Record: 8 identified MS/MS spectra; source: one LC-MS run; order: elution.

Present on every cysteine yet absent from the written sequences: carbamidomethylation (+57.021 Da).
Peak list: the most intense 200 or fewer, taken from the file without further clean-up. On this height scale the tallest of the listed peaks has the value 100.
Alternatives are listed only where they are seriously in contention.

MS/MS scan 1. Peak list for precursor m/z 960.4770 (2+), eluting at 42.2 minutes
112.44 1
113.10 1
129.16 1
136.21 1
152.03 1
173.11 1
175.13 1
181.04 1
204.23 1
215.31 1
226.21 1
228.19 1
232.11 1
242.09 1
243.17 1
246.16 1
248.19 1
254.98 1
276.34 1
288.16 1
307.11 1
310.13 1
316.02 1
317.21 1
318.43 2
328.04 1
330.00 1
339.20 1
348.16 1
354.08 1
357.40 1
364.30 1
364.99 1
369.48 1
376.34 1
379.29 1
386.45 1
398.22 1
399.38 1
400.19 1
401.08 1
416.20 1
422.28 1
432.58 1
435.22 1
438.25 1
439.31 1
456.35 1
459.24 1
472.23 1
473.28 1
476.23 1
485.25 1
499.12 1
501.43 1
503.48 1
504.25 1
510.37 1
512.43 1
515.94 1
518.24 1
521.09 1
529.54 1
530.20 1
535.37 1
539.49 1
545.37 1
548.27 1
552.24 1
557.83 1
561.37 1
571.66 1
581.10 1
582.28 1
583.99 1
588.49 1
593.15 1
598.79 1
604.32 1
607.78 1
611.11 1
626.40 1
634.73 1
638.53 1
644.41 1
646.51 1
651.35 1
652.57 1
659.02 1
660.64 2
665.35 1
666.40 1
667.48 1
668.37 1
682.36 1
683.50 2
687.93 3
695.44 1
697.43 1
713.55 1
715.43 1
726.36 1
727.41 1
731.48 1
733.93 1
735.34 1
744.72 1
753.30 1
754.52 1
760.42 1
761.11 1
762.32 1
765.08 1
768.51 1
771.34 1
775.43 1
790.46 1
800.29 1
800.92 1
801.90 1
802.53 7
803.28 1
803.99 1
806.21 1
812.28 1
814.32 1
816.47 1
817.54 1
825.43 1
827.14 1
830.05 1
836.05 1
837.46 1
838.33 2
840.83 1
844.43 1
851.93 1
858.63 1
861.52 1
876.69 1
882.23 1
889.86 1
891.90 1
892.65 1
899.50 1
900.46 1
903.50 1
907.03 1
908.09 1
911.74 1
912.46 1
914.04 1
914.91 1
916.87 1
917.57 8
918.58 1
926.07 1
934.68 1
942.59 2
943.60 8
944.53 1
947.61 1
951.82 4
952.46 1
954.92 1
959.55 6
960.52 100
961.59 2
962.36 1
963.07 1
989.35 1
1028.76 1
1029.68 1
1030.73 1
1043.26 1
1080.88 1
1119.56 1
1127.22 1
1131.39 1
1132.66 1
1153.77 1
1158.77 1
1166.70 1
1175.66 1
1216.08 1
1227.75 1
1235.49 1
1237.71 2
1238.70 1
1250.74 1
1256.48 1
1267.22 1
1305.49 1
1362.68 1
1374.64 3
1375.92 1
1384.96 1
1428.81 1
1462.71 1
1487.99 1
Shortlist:
  GFNNIHAHDLNEVNLGR 0.99
Error: -0.2 ppm | Bond coverage: 8 of 16 | Protein match: Large ribosomal subunit protein uL15 (rplO, A9W4S1) | Position in protein: 64-80
Ions assigned:
175.13,y1
1029.68,y9
1166.70,y10
583.99,y10^2
1237.71,y11
1374.64,y12
687.93,y12^2
683.50,b6
754.52,b7
1119.56,b10
1362.68,b12
731.48,b13^2
416.20,b4-NH3
666.40,b6-NH3
951.82,precursor-H2O^2
1030.73,y9 M+1
1238.70,y11 M+1

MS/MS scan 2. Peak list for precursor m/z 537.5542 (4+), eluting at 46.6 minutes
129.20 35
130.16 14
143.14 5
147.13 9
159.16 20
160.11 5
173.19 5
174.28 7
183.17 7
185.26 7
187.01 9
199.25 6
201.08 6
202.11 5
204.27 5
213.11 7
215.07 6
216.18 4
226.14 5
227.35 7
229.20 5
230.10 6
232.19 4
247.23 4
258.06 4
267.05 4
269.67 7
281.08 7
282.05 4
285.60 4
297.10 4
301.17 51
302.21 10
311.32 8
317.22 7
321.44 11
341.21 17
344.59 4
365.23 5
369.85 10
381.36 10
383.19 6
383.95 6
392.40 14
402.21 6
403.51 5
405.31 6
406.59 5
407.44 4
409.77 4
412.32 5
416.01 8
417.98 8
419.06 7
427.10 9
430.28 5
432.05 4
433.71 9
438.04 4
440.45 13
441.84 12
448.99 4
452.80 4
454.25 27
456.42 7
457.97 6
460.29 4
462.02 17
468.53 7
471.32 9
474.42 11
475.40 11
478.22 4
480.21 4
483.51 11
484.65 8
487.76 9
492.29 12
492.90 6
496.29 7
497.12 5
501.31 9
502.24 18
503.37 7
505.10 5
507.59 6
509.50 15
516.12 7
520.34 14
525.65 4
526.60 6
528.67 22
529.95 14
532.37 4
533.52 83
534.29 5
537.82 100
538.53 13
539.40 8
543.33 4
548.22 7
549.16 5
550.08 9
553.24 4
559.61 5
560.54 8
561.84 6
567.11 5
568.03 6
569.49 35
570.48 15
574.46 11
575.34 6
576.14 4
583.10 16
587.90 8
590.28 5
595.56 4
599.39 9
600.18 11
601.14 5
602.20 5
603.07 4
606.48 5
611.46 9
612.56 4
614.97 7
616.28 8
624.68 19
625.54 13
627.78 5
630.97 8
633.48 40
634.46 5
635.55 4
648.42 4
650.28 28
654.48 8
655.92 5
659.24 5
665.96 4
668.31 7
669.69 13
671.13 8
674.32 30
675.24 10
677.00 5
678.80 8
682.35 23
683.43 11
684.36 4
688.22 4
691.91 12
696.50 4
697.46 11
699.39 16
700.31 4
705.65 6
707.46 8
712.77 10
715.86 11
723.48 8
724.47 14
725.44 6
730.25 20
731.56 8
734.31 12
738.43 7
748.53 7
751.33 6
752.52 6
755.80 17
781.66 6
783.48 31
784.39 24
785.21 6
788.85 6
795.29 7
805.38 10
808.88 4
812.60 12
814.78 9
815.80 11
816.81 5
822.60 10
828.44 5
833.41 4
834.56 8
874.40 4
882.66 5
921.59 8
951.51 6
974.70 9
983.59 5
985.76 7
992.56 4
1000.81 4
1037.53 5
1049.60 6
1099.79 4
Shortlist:
  KAAVRPDLVVDTVTLDHAAR 0.99
Error: +0.9 ppm | Bond coverage: 11 of 19 | Protein match: Urease accessory protein UreE (ureE, A0A1S1P7K5) | Position in protein: 10-29
Ions assigned:
317.22,y3
454.25,y4
569.49,y5
682.35,y6
783.48,y7
983.59,y9
550.08,y10^2
599.39,y11^2
974.70,y18^2
650.28,y18^3
738.43,b7
369.85,b7^2
1049.60,b10
583.10,b11^2
633.48,b12^2
570.48,y5 M+1
683.43,y6 M+1

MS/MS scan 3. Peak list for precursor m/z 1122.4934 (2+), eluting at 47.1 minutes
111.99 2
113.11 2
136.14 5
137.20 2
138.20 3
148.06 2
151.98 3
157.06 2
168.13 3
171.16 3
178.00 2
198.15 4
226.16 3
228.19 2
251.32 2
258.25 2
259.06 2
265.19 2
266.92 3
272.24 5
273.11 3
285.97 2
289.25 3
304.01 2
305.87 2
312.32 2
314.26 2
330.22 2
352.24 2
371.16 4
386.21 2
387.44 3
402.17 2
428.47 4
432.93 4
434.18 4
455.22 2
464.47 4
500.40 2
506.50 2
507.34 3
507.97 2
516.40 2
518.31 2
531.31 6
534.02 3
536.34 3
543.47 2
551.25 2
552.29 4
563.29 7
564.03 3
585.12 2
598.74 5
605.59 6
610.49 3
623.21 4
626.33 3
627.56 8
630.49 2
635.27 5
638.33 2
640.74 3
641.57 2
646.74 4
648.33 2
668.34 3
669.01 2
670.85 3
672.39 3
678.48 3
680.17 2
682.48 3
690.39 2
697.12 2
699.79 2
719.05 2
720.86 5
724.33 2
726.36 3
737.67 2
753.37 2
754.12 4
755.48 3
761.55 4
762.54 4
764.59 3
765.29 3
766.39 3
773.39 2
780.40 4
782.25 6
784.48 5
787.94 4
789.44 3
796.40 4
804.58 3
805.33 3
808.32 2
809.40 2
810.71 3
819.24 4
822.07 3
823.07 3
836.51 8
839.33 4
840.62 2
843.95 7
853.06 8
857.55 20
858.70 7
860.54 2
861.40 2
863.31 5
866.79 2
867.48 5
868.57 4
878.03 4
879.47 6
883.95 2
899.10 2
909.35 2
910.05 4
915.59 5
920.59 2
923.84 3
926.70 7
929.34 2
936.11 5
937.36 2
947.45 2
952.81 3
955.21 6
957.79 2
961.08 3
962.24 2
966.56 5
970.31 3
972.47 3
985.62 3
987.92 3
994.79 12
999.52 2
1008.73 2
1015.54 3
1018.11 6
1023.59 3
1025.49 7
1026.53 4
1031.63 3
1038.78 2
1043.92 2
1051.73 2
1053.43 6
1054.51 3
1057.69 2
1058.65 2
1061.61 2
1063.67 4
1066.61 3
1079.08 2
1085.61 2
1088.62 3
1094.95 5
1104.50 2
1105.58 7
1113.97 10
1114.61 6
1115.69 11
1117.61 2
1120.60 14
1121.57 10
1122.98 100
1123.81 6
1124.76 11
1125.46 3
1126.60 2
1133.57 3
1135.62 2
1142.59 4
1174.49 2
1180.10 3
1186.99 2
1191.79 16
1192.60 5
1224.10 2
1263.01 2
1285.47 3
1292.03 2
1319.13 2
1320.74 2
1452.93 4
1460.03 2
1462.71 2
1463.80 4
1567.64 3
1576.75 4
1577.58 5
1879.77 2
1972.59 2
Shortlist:
  AWLCHNGDVAPSEEDYQPR 0.99
Error: +0.9 ppm | Bond coverage: 12 of 18
Ions assigned:
272.24,y2
563.29,y4
678.48,y5
1023.59,y8
1191.79,y10
1462.71,y13
1576.75,y14
857.55,y15^2
258.25,b2
371.16,b3
531.31,b4
668.34,b5
782.25,b6
839.33,b7
1053.43,b9
1124.76,b10
765.29,b6-NH3
1113.97,precursor-H2O^2
136.14,Y immonium
1054.51,b9 M+1
1192.60,y10 M+1

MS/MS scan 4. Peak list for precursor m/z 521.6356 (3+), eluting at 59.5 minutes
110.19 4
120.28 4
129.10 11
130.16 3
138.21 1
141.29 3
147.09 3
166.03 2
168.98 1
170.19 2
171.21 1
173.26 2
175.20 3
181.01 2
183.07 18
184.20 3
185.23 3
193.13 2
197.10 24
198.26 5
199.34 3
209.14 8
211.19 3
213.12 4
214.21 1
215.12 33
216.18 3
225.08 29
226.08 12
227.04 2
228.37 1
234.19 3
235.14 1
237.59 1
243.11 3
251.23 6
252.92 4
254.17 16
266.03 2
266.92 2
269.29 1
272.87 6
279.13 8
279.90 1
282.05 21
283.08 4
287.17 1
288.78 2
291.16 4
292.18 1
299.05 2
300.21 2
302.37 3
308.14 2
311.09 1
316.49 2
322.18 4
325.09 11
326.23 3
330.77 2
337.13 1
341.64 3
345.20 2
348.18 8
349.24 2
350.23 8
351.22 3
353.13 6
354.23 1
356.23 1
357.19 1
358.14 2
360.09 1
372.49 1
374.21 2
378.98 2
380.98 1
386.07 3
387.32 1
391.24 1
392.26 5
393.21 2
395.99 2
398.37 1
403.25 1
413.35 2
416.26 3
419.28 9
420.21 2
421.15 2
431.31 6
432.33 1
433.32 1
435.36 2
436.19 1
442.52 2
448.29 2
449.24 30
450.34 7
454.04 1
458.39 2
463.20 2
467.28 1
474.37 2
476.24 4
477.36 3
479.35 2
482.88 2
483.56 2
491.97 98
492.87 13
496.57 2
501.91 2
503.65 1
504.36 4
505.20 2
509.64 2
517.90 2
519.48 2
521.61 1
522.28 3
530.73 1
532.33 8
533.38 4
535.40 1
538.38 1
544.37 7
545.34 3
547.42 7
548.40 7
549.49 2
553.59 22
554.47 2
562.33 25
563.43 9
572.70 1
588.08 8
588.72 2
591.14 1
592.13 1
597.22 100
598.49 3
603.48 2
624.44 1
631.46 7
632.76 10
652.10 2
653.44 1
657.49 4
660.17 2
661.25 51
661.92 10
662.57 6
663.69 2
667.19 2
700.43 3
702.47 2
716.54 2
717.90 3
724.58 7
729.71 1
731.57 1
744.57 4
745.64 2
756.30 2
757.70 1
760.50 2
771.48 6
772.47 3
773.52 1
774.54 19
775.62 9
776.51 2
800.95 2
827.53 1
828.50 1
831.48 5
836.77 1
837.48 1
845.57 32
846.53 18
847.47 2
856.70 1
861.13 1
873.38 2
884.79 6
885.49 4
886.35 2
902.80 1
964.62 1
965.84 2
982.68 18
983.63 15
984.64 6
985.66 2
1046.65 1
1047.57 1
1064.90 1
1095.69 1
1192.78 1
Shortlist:
  ELGAPIHALVLGTGSK 0.99
Error: +1.4 ppm | Bond coverage: 13 of 15
Ions assigned:
147.09,y1
234.19,y2
291.16,y3
392.26,y4
197.10,y4^2
449.24,y5
562.33,y6
774.54,y8
845.57,y9
982.68,y10
491.97,y10^2
548.40,y11^2
597.22,y12^2
632.76,y13^2
243.11,b2
129.10,y1-H2O
544.37,y6-H2O
588.08,y12-H2O^2
771.48,b8-H2O
215.12,a2
225.08,b2-H2O or y5^2
661.25,y14^2 or y7
110.19,H immonium
563.43,y6 M+1
772.47,b8-H2O M+1
775.62,y8 M+1
846.53,y9 M+1

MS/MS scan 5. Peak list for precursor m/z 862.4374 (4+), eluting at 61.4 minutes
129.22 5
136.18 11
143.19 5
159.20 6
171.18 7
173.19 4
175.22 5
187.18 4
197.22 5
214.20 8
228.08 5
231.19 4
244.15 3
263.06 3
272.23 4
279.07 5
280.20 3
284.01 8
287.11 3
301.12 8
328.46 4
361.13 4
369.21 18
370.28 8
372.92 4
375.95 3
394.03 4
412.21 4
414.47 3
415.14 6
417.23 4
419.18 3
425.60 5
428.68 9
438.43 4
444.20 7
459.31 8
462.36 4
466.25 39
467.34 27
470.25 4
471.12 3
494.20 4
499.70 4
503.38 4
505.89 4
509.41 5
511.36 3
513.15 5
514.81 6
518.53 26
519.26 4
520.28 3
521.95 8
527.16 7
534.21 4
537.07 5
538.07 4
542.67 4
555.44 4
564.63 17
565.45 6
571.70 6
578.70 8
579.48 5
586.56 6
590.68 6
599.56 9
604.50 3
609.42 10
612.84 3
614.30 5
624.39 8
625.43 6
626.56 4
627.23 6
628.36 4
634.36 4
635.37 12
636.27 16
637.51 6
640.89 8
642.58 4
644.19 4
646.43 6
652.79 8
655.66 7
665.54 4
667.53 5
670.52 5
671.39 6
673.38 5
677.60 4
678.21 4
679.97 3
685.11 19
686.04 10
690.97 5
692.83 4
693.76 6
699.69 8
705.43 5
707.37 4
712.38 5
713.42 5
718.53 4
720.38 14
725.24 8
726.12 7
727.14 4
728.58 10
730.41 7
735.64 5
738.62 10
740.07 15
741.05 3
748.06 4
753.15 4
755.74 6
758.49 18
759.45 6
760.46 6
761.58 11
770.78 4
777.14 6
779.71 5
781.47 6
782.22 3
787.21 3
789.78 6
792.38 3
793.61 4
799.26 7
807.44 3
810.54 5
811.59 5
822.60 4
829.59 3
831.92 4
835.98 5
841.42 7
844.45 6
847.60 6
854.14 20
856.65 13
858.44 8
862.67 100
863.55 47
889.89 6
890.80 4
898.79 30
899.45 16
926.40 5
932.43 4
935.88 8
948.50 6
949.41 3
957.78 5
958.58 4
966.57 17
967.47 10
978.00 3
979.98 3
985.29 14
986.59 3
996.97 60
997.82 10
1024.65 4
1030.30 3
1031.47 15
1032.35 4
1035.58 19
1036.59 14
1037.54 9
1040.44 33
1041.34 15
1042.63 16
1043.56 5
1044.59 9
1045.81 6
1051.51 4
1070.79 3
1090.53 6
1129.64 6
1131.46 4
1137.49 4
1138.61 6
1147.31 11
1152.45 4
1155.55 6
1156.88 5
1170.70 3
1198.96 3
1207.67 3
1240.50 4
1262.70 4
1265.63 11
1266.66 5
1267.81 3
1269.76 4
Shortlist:
  AAHGEVAGYEGLNVSPVPLDHANIPQADIGAHAR 0.99
Error: +2.3 ppm | Bond coverage: 16 of 33 | Protein match: Vitamin B12-dependent ribonucleotide reductase (BK022_17135, A0A1S1P529) | Position in protein: 617-650
Ions assigned:
175.22,y1
511.36,y5
624.39,y6
810.54,y8
1035.58,y10
518.53,y10^2
1262.70,y12
898.79,y17^2
996.97,y19^2
1040.44,y20^2
143.19,b2
466.25,b5
636.27,b7
1042.63,b11
521.95,b11^2
1155.55,b12
1269.76,b13
635.37,b13^2
685.11,b14^2
728.58,b15^2
777.14,b16^2
136.18,Y immonium
1036.59,y10 M+1
1043.56,b11 M+1

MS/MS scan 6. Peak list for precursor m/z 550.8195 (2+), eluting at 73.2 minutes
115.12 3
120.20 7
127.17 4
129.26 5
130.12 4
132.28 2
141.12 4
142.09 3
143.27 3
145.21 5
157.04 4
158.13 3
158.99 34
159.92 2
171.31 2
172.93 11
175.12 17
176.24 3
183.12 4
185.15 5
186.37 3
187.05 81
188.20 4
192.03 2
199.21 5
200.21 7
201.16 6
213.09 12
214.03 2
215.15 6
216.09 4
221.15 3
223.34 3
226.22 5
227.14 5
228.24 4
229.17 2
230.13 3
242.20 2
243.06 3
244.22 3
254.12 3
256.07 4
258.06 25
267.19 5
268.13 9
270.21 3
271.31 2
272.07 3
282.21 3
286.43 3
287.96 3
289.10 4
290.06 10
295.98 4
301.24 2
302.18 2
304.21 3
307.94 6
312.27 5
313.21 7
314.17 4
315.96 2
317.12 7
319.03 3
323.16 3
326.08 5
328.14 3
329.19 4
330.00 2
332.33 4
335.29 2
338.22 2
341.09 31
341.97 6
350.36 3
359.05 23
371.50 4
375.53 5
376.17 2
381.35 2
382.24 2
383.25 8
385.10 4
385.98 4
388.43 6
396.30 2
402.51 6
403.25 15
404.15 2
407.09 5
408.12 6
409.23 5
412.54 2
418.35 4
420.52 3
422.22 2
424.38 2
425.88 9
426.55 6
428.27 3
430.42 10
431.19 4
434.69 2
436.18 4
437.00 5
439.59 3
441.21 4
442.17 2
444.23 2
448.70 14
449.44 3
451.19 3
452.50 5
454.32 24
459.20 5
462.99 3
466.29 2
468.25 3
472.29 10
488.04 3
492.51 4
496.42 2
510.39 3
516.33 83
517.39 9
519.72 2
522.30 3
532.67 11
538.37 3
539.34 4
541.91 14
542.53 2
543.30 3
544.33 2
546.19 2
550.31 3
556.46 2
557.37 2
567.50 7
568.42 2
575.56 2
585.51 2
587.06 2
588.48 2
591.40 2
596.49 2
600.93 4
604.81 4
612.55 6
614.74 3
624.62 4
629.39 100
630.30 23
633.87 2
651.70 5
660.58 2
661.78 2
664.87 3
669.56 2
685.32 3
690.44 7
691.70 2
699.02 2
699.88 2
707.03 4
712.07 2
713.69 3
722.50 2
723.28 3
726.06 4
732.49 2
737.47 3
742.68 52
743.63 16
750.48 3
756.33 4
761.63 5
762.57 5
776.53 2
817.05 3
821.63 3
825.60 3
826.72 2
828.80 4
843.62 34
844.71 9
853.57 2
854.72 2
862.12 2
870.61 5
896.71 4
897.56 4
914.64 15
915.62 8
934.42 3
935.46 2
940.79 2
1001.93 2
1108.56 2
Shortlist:
  DAATLIILDR 0.99
Error: +0.7 ppm | Bond coverage: 8 of 9
Ions assigned:
175.12,y1
290.06,y2
403.25,y3
516.33,y4
629.39,y5
742.68,y6
843.62,y7
914.64,y8
187.05,b2
258.06,b3
359.05,b4
472.29,b5
341.09,b4-H2O
454.32,b5-H2O
158.99,a2
230.13,a3
541.91,precursor-H2O^2
404.15,y3 M+1
517.39,y4 M+1
630.30,y5 M+1
743.63,y6 M+1
844.71,y7 M+1
915.62,y8 M+1

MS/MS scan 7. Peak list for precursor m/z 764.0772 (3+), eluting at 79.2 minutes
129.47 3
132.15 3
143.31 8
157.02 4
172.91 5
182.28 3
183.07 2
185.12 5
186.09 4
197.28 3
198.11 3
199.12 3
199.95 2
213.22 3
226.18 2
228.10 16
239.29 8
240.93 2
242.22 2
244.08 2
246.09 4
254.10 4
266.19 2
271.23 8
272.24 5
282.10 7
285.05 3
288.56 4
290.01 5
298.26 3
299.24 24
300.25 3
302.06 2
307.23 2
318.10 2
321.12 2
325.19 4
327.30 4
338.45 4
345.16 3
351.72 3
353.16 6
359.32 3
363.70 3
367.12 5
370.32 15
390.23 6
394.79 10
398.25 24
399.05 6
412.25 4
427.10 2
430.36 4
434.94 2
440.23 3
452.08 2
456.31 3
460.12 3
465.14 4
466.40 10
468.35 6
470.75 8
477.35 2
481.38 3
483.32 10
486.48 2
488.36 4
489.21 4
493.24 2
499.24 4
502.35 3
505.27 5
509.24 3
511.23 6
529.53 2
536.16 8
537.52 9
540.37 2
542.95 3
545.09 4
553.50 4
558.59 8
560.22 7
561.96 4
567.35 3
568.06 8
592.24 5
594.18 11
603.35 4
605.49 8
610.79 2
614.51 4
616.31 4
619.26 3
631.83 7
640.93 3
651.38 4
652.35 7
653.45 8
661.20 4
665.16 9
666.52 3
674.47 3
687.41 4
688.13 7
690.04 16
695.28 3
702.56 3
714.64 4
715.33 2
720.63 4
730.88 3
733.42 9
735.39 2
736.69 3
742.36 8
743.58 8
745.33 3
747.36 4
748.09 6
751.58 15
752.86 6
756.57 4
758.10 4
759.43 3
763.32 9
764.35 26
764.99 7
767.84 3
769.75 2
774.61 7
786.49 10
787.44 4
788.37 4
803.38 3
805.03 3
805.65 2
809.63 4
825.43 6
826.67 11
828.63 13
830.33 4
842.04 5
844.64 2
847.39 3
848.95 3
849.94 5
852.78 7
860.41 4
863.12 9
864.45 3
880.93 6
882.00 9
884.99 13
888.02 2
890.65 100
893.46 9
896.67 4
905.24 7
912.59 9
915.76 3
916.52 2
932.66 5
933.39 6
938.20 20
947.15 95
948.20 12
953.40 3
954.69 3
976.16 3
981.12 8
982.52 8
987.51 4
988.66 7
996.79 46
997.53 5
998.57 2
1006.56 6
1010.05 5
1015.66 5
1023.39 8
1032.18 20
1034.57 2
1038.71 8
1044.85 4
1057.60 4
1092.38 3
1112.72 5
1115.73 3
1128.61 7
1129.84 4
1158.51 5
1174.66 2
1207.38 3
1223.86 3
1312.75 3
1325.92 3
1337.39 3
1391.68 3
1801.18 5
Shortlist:
  GGLAVLGNDDHLLQLLRDGEGK 0.99
Error: +0.9 ppm | Bond coverage: 9 of 21 | Protein match: Formylmethanofuran dehydrogenase subunit A (Mext_1826, A0ABF7PFH0) | Position in protein: 135-156
Ions assigned:
390.23,y4
505.27,y5
1015.66,y9
1128.61,y10
690.04,y12^2
890.65,y16^2
594.18,y16^3
947.15,y17^2
996.79,y18^2
1032.18,y19^2
228.10,b3
299.24,b4
398.25,b5
912.59,b10
893.46,b17^2
938.20,y17-H2O^2
271.23,a4
370.32,a5
483.32,a6
665.16,y18^3 or b8-NH3
884.99,b17-NH3^2 or b17-H2O^2

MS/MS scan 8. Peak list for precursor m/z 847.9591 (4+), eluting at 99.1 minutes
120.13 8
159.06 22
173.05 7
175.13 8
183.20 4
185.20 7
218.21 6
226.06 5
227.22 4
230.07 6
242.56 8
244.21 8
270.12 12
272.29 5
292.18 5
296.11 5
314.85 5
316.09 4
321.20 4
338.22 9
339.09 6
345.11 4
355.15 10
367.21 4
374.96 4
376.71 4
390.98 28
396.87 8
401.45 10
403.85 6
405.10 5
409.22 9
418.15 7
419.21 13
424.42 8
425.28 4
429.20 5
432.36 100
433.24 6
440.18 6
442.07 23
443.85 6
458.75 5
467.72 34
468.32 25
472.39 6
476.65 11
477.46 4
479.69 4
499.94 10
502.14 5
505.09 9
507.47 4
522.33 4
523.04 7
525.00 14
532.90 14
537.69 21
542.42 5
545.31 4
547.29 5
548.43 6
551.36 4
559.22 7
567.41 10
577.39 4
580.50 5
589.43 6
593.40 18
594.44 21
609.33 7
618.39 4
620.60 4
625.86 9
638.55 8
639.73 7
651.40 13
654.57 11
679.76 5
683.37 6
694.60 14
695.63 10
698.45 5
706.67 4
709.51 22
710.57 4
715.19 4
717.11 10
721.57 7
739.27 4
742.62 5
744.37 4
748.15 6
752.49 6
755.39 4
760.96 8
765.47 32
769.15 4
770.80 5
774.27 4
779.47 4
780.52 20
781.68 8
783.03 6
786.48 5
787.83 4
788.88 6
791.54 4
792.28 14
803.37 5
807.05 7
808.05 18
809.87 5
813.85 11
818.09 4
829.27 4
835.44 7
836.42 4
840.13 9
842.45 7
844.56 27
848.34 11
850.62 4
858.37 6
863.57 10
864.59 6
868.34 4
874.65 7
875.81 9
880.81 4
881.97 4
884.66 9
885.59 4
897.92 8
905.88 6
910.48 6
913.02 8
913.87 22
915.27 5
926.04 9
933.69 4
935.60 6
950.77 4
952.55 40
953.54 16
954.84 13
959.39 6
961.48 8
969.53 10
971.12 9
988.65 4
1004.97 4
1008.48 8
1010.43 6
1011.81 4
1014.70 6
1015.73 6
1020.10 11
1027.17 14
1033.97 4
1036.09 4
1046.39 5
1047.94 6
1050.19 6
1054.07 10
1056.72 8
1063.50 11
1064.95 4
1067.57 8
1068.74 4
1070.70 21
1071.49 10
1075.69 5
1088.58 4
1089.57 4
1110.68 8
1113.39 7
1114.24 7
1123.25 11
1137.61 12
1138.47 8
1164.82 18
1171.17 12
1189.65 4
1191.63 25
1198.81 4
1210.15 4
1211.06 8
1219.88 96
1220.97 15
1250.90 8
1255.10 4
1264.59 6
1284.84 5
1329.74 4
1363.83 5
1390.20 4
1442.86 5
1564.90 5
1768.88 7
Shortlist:
  LRPSLAAATAPDTADLGPGHLLLEGWATALAYR 0.99
Error: +3.9 ppm | Bond coverage: 23 of 32
Ions assigned:
175.13,y1
338.22,y2
409.22,y3
522.33,y4
593.40,y5
765.47,y7
505.09,y9^2
1137.61,y10
625.86,y11^2
1363.83,y12
884.66,y16^2
913.02,y17^2
969.53,y18^2
1027.17,y19^2
270.12,b2
367.21,b3
567.41,b5
638.55,b6
709.51,b7
780.52,b8
390.98,b8^2
952.55,b10
1164.82,b12
1564.90,b16
1191.63,b24^2
1219.88,b25^2
321.20,y2-NH3
863.57,b9-H2O
432.36,b9-H2O^2
875.81,b26^3 or y16-H2O^2
1008.48,y9 or y30^3
159.06,W immonium
710.57,b7 M+1
781.68,b8 M+1
953.54,b10 M+1
1138.47,y10 M+1

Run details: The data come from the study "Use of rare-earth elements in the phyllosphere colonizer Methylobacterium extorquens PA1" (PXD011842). The sample under study is from Methylorubrum extorquens PA1. Sample conditions: strain: PA1; material: bacterial cells. Protease for the digest: trypsin. Setup: Orbitrap Fusion, HCD. The fragment scans are low resolution (about ±0.5 m/z).